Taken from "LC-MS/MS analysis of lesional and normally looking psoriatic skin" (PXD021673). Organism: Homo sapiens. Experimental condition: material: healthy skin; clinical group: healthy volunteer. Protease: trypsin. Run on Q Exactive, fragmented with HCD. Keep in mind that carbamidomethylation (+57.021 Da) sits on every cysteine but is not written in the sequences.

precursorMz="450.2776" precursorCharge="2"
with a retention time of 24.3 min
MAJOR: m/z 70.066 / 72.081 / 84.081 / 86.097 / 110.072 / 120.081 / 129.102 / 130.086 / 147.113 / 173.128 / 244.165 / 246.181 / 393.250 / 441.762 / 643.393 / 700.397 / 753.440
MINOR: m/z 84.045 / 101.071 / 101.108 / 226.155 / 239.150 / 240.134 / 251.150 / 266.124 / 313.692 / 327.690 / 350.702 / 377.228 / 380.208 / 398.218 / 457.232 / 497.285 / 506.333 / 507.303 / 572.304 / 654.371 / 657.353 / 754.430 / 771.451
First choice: KQHLFVK [0.99]
PTMs: none
Protein match: Apolipoprotein B-100 (APOB, P04114)
Observed mass: 898.541 Da
Order not shown by the fragments: none
Labelled peaks: 72.081 -> immonium V, 84.045 -> immonium Q-17, 84.081 -> immonium K-17, 86.097 -> immonium L/I, 101.071 -> immonium Q, 101.108 -> a1, 110.072 -> immonium H, 120.081 -> immonium F, 129.102 -> y1-18, 130.086 -> y1-17, 147.113 -> y1, 239.150 -> b2-18, 240.134 -> b2-17, 246.181 -> y2, 251.150 -> internal-HL, 266.124 -> internal-QH, 327.690 -> b5(2+), 377.228 -> b6(2+), 393.250 -> y3, 398.218 -> internal-HLF, 441.762 -> parent-17(2+), 497.285 -> internal-HLFV, 506.333 -> y4, 507.303 -> b4, 643.393 -> y5, 654.371 -> b5, 753.440 -> b6, 754.430 -> y6-17, 771.451 -> y6